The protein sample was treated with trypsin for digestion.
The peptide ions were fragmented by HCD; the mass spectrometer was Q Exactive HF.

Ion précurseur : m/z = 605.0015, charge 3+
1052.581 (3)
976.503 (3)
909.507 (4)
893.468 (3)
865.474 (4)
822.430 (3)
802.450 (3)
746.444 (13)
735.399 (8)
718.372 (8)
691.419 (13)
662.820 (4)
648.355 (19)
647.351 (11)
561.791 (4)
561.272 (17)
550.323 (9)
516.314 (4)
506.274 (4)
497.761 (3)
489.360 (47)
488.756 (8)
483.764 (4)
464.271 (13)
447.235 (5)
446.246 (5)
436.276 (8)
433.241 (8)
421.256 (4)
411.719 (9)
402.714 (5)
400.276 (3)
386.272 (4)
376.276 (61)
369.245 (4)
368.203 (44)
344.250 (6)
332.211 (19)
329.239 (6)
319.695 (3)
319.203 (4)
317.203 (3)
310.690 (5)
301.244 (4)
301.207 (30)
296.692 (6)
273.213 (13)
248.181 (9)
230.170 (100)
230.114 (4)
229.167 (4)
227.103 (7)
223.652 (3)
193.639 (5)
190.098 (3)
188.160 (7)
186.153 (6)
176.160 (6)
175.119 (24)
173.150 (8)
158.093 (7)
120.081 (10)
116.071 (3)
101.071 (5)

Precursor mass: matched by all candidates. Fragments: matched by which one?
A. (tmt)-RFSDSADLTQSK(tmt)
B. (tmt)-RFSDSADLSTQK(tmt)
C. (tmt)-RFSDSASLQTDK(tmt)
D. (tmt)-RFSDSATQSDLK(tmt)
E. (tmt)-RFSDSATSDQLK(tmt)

The answer is D. The number of matched b and y ions is 10 for A, 10 for B, 10 for C, 15 for D and 13 for E.

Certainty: almost certain, 99%
What each peak is:
| m/z | ion |
|---|---|
| 376.276 | y1 |
| 489.360 | y2 |
| 691.419 | y4 |
| 386.272 | b1 |
| 193.639 | b1++ |
| 310.690 | b3++ |
| 735.399 | b4 |
| 368.203 | b4++ |
| 822.430 | b5 |
| 411.719 | b5++ |
| 893.468 | b6 |
| 447.235 | b6++ |
| 497.761 | b7++ |
| 561.791 | b8++ |
| 662.820 | b10++ |
| 802.450 | y5-NH3 |
| 516.314 | b2-NH3 |
| 718.372 | b4-NH3 |
| 402.714 | b5-H2O++ |
| 976.503 | b7-H2O |
| 488.756 | b7-H2O++ |
| 865.474 | a6 |
| 101.071 | Imm-Q |
| 120.081 | Imm-F |
| 230.170 | cleaved tag |